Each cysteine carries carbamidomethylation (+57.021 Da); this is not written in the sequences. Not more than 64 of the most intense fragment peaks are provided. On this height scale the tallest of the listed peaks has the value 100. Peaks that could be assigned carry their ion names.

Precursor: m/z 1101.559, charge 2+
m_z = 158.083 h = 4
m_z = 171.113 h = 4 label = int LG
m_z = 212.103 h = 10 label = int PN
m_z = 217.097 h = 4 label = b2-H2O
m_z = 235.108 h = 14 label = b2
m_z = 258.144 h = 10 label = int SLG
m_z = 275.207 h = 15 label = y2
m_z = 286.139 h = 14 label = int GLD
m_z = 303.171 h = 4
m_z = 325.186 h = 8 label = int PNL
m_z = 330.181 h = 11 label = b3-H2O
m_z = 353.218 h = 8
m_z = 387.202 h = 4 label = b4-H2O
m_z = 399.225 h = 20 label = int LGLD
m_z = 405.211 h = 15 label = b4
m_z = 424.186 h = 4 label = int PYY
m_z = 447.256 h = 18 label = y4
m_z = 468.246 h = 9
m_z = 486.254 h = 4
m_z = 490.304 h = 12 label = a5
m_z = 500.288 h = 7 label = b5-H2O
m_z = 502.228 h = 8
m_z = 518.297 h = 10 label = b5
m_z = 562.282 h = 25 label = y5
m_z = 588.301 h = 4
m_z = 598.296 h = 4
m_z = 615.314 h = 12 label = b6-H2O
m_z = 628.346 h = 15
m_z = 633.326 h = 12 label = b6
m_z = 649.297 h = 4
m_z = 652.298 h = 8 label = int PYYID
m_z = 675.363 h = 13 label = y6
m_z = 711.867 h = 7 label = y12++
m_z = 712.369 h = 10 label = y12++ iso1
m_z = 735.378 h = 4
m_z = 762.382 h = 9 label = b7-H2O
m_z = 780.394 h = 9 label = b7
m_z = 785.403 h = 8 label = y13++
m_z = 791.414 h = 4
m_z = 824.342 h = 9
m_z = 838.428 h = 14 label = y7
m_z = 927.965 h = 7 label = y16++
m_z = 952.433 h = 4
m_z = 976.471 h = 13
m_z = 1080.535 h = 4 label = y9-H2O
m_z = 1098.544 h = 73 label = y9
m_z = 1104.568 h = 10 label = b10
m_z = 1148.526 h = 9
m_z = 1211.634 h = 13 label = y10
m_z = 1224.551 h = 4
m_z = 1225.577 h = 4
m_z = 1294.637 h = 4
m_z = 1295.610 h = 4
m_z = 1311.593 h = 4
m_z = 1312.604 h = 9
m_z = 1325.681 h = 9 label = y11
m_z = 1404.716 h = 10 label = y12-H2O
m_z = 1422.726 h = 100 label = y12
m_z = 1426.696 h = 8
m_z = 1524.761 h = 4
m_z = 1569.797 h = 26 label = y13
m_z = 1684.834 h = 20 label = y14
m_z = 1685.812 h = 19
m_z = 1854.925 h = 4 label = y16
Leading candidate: FSLGLDFPNLPYYIDGDKK
Confidence: firm
Modifications: none
Formula: C105H152N22O30
Intensity explained: 78%
Bond coverage: 14 of 18
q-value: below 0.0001
Source protein: glutathione transferase (NEMVEDRAFT_v1g184426, A7S183)
Position in protein: 46-64
Residues the ladder does not order: F1-S2, P11-Y12, G16-D17

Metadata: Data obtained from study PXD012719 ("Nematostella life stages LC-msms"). In terms of species, the sample is from Nematostella vectensis. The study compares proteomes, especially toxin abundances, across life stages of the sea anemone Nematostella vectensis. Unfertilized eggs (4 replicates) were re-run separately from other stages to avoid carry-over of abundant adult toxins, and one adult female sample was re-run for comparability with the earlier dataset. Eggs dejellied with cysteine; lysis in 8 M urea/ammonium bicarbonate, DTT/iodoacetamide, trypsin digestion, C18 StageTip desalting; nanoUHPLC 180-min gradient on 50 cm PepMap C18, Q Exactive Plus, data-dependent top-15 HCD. The protein sample was treated with trypsin for digestion. The data were collected using HCD fragmentation.